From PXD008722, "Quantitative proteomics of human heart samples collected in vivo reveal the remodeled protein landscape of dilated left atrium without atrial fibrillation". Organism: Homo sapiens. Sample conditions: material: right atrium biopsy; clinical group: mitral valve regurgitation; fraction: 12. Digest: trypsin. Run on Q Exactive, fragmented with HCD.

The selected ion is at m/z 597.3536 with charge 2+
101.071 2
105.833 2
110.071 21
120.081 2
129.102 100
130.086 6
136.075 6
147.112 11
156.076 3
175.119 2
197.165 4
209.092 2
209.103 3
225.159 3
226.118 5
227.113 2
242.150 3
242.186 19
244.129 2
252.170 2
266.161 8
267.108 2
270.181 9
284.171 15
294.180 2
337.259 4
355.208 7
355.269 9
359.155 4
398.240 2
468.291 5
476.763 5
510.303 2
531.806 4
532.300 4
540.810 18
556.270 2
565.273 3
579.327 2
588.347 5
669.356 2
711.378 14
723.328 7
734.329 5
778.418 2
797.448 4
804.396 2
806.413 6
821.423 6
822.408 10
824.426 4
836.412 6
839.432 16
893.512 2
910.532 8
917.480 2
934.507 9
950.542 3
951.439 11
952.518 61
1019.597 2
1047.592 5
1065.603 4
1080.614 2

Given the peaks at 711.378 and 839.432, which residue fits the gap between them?
The gap comes to 128.054. The residue that fits is glutamine (Q), residue mass 128.059.

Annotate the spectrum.
y1 = 147.112; y2 = 284.171; y3 = 355.208; y4 = 468.291; y6 = 711.378; y7 = 839.432; y8 = 952.518; y8++ = 476.763; y9 = 1080.614; y9++ = 540.810; b2 = 242.186; b3 = 355.269; b8 = 910.532; b9 = 1047.592; y1-H2O = 129.102; y1-NH3 = 130.086; y2-H2O = 266.161; y5-H2O = 579.327; y7-H2O = 821.423; y7-NH3 = 822.408; y8-H2O = 934.507; y9-H2O++ = 531.806; y9-NH3++ = 532.300; b2-NH3 = 225.159; b3-H2O = 337.259; b8-NH3 = 893.512; a9 = 1019.597; prec-H2O++ = 588.347; int AH = 209.103; int LQ = 242.150; immonium Q = 101.071; immonium H = 110.071

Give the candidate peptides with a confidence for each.
LKLQNELAHK
Match confidence: secure, 99%

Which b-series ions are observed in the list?
b2, b3, b8 and b9.

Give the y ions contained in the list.
y1, y2, y3, y4, y6, y7, y8 and y9.